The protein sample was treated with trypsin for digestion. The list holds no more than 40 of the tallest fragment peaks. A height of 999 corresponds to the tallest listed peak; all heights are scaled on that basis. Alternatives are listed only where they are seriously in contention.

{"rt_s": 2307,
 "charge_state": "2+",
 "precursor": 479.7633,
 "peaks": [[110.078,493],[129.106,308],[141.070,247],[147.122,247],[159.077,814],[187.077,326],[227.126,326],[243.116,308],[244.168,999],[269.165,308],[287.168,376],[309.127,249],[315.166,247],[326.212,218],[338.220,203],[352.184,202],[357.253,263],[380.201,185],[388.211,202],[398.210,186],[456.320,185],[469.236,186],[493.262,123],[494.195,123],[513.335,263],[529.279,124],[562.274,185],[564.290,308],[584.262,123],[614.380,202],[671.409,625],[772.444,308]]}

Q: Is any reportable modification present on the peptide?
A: No, none.

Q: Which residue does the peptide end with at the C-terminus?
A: That is lysine (K).

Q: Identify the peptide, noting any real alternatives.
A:
1. DATGTGVLPK | near certain, 99%

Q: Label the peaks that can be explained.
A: a2 = 159.077; y2 = 244.168; int(GTGV) = 315.166; y3 = 357.253; y4 = 456.320; y5 = 513.335; b7-H2O = 584.262; y6 = 614.380; y7 = 671.409; y8 = 772.444